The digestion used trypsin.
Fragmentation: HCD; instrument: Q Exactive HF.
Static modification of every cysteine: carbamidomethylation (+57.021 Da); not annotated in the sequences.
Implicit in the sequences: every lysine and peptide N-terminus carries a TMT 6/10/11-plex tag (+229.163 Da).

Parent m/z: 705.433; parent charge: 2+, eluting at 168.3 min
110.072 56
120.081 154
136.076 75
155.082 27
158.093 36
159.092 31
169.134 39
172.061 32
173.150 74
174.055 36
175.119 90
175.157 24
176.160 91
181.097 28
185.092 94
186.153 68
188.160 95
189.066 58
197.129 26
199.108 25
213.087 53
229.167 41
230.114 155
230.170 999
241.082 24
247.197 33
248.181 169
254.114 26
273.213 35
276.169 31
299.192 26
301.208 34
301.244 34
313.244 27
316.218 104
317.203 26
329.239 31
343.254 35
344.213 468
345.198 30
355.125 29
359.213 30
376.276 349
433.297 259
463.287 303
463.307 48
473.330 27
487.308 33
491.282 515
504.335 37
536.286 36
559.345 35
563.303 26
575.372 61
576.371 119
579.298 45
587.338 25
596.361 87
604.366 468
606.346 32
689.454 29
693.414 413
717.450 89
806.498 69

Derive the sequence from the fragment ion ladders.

The precursor ion (m/z 705.433, charge 2+) has a neutral mass of 1408.851 Da.

The y series goes from the C-terminus, and its starting value is water plus a proton (19.018):
y1 376.276: +357.258 = K(+229.16)
y2 433.297: +57.021 = G
y3 596.361: +163.064 = Y
y4 693.414: +97.053 = P
y5 806.498: +113.084 = L/I
From the last y ion up to MH+: 603.36 = residues left unassigned

b series, N-terminal end first, starting from the mass of a proton (1.007):
b1 344.213: +343.206 = N with the terminal +229.16
b2 491.282: +147.069 = F
b3 604.366: +113.084 = L/I
b4 717.450: +113.084 = L/I

NFLLPYGK is the matched peptide, and its calculated mass is 1408.848 Da. The steps do not tell L from I, so the letters chosen there are not shown by the ladders.

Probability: 99%
Explained peaks:
mz,ion
376.28,y1
433.30,y2
596.36,y3
693.41,y4
806.50,y5
344.21,b1
491.28,b2
604.37,b3
717.45,b4
587.34,b3-17
316.22,a1
463.29,a2
576.37,a3
689.45,a4
120.08,imm. F
136.08,imm. Y
230.17,intact tag